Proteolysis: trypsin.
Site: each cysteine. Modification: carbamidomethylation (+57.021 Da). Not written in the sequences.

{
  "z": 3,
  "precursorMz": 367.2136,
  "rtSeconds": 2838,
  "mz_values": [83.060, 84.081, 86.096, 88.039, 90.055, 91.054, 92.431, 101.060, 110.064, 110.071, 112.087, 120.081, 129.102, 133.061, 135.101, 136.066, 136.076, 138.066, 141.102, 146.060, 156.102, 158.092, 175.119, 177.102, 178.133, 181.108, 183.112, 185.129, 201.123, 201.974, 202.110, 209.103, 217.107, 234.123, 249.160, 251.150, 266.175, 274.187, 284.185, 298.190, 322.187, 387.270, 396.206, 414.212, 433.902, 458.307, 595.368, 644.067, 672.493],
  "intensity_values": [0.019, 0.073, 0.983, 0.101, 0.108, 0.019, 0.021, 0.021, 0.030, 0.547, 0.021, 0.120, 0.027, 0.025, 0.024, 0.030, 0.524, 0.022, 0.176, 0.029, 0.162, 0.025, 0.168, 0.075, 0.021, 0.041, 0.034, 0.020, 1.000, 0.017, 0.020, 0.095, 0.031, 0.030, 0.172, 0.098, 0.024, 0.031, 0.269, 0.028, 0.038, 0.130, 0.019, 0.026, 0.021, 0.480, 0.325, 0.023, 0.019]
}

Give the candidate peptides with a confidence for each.
DIYLHALVR
Match confidence: very strong, 98%

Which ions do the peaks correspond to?
86.10 → imm(L/I)
88.04 → a1
110.07 → imm(H)
112.09 → imm(R-NH3)
136.08 → imm(Y)
158.09 → y1-NH3
175.12 → y1
181.11 → int(HA-CO)
185.13 → int(AL)
201.12 → a2
209.10 → int(HA)
251.15 → int(LH)
274.19 → y2
298.19 → y5 2+
322.19 → int(LHA)
387.27 → y3
414.21 → int(YLH)
458.31 → y4
595.37 → y5

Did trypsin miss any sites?
None present.

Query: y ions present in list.
y1, y2, y3, y4 and y5.